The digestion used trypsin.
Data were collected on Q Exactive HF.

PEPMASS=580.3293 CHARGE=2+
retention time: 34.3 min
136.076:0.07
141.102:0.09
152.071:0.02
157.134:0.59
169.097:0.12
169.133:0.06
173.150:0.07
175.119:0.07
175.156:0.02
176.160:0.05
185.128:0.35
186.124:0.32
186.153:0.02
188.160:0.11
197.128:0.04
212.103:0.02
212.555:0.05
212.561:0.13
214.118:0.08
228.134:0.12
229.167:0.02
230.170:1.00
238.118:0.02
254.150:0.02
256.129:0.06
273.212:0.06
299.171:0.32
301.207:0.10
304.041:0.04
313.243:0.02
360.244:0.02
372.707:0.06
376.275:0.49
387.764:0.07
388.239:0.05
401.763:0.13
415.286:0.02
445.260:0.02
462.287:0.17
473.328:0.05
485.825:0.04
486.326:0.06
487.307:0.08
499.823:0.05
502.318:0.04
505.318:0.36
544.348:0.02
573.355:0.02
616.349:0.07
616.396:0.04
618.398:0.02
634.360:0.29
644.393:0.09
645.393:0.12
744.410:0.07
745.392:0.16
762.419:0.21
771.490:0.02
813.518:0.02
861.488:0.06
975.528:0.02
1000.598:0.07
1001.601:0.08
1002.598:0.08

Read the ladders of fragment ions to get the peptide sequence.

Neutral mass 1158.644 Da (precursor m/z 580.3293, 2+).

y series from the C-terminal end, starting value H2O + H+ (19.018):
y1 376.275: +357.257 = K(+229.16)
y2 505.318: +129.043 = E
y3 634.360: +129.042 = E
y4 762.419: +128.059 = Q
y5 861.488: +99.069 = V
y6 975.528: +114.040 = N
Beyond the last y ion, up to the whole peptide (MH+): 184.12 = possibly A + L/I

Here is the b series, read from the N-terminus and starting from a proton (1.007):
b2 185.128: +184.121 = possibly A + L/I
b3 299.171: +114.043 = N

Partial sequence: [gap 184.121]NVQEEK[TMT6plex].

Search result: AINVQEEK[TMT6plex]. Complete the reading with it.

The gap of 184.121 is AI, calculated 184.121.
The whole peptide comes to 1158.645 Da, against 1158.644 measured.

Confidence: almost certain, 99%
Interpreted peaks:
376.275,y1
505.318,y2
634.360,y3
762.419,y4
861.488,y5
975.528,y6
185.128,b2
299.171,b3
487.307,y2-H2O
616.349,y3-H2O
744.410,y4-H2O
745.392,y4-NH3
372.707,y4-H2O++
157.134,a2
186.124,internal-NV-CO
214.118,internal-NV
228.134,internal-IN
230.170,intact tag